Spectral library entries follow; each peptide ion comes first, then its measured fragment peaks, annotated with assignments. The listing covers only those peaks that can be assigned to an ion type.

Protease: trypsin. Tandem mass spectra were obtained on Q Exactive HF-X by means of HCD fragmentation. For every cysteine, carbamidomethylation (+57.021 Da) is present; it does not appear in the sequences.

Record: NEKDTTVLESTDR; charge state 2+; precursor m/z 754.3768
102.057 50 imm. E
175.121 368 y1
216.101 235 a2
226.085 119 b2-H2O
240.138 85 int. EK-H2O
244.096 255 b2
244.131 49 int. KD
258.147 43 int. EK
345.181 41 int. KDT
354.182 45 b3-H2O
355.163 187 b3-NH3
372.192 72 b3
391.198 50 y3
469.211 56 b4-H2O
470.194 90 b4-NH3
478.231 315 y4
487.220 224 b4
570.253 39 b5-H2O
588.271 100 b5
607.275 229 y5
623.822 67 y11-H2O++
624.324 90 y11-H2O++ 13C
632.832 777 y11++
688.349 69 y12-H2O++
689.320 73 b6
697.350 102 y12++
702.345 118 y6-H2O
720.362 653 y6
745.371 209 parent-H2O++
745.863 600 parent-NH3++
770.373 38 b7-H2O
819.429 346 y7
901.473 49 b8
920.479 352 y8
1003.518 39 y9-H2O
1021.528 489 y9
1118.540 52 y10-H2O
1136.556 999 y10
1264.656 205 y11
Confidence: 99%

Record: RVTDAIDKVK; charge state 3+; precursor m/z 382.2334
112.088 50 imm. R-NH3
129.104 695 y1-H2O
130.089 183 y1-NH3
147.115 255 y1
246.185 139 y2
256.178 92 b2
337.221 53 y6++
339.215 59 b3-H2O
343.204 165 int. DKV
357.227 68 b3
374.278 132 y3
436.254 109 y8-H2O++
455.228 37 b4-NH3
456.284 40 int. IDKV
472.257 999 b4
489.310 645 y4
499.787 32 b9++
543.296 873 b5
602.396 190 y5
Confidence: 99%

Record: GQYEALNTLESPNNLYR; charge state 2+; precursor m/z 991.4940
136.077 199 imm. Y
169.063 135 b2-NH3
175.121 277 y1
186.090 584 b2
338.187 226 y2
349.155 268 b3
364.155 361 int. YEA
450.203 66 a4
451.272 99 y3
458.230 121 int. NTLE
461.174 67 b4-NH3
477.244 94 int. YEAL
478.199 160 b4
521.243 72 a5
532.211 81 b5-NH3
549.237 253 b5
644.315 67 b6-H2O
645.299 83 b6-NH3
662.324 198 b6
776.415 670 y6
863.448 999 y7
877.418 103 b8
1105.576 532 y9
1206.626 516 y10
1302.659 94 y11-H2O
1303.652 192 y11-NH3
1320.672 768 y11
1416.728 83 y12-NH3
1433.756 395 y12
1504.797 238 y13
Confidence: 99%

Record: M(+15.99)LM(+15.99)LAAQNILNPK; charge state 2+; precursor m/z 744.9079
101.073 317 imm. Q
104.055 134 imm. M
129.104 218 y1-H2O
130.088 77 y1-NH3
147.115 250 y1
197.131 148 b2-CH4SO
226.158 95 y2-H2O
233.135 927 a2
244.169 999 y2
261.130 640 b2
341.188 110 y3-NH3
344.168 404 b3-CH4SO
358.214 426 y3
408.167 816 b3
457.254 132 b4-CH4SO
471.300 226 y4
493.257 107 a4
521.254 184 b4
584.388 81 y5
592.291 175 b5
599.328 87 b6-CH4SO
698.428 200 y6
712.910 187 parent-CH4SO++
736.403 88 parent-NH3++
809.469 72 y7-NH3
826.489 241 y7
897.526 764 y8
954.526 67 b9-CH4SO
968.565 740 y9
1018.526 76 b9
1081.650 533 y10
1228.686 276 y11
Confidence: 99%